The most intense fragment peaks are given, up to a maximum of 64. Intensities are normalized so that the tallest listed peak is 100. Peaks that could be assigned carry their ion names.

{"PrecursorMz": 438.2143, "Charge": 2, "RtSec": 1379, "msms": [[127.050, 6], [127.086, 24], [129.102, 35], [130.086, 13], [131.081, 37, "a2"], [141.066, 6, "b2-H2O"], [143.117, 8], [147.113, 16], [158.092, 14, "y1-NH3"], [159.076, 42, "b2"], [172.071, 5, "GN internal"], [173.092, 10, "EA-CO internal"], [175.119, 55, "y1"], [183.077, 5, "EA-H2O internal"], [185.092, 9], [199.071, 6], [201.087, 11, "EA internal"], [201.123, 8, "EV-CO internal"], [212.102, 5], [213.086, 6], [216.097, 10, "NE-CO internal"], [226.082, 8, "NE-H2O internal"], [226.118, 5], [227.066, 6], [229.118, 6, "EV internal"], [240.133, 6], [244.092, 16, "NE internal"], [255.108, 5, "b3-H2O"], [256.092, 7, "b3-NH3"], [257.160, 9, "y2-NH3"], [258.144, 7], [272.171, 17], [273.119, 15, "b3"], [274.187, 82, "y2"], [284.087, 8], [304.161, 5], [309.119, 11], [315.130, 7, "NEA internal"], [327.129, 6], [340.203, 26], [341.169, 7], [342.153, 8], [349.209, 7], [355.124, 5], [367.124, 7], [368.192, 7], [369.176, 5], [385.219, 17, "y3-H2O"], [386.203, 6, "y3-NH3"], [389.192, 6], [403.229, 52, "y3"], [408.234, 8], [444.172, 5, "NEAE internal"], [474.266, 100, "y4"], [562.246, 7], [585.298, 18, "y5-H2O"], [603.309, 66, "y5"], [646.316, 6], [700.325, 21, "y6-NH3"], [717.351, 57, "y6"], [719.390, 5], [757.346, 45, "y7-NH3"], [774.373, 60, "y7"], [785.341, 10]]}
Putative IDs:
* TGNEAEVR (99%)
Formula: C34H58N12O15
Explained intensity: 72%
Protein's organism: Homo sapiens

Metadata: organism=Homo sapiens. Experimental condition: clinical group: histologically normal; time: fetal; material: brain; extract: basic reversed-phase peptide fractionation; method: basic reversed-phase fractionation, LTQ Orbitrap Elite; fraction: 22. Cleavage enzyme: trypsin. Fragmentation was done with HCD.